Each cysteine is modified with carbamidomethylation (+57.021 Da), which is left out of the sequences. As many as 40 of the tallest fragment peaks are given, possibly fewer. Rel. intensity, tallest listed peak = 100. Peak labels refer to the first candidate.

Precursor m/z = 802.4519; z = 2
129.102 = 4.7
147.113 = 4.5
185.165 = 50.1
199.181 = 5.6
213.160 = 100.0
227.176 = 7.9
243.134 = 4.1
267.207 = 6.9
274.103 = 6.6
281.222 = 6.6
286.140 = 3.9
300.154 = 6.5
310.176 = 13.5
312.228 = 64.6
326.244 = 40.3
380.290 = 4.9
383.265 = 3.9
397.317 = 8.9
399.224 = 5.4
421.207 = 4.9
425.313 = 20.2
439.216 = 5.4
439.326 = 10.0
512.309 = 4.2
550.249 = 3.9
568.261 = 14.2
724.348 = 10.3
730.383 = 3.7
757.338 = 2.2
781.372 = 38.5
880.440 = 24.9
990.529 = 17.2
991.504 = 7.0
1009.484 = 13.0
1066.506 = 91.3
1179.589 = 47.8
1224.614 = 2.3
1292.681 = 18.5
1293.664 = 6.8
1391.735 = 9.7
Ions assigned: [(147.113, "y1"), (310.176, "y2"), (439.216, "y3"), (568.261, "y4"), (724.348, "y6"), (781.372, "y7"), (880.440, "y8"), (1009.484, "y9"), (1066.506, "y10"), (1179.589, "y11"), (1292.681, "y12"), (1391.735, "y13"), (213.160, "b2"), (312.228, "b3"), (425.313, "b4"), (129.102, "y1-18"), (421.207, "y3-18"), (550.249, "y4-18"), (185.165, "a2"), (397.317, "a4"), (199.181, "internal LL-28"), (227.176, "internal LL"), (286.140, "internal GEV"), (300.154, "internal LGE"), (326.244, "internal LVL"), (383.265, "internal VLLG"), (399.224, "internal LGEV"), (439.326, "internal LVLL")]
Candidate peptides:
1. VLVLLGEVGGVEEYK (confidence 99%)
Mods: none | Molecular formula: C74H122N16O23 | Calculated mass: 1602.8869 Da | Precursor mass error: +1.5 ppm | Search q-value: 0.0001 | Taxon: Verticillium dahliae | Measured neutral mass: 1602.889 Da

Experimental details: The sample was taken from Verticillium dahliae JR2. The sample: strain: JR2; material: mycelium; medium: potato dextrose medium; time: 72 h growth; extract: GFP-Trap affinity pull-down. Proteins were digested with trypsin. Instrument of acquisition: Q Exactive HF. The software merged each recognised isotope cluster into one peak at charge 1.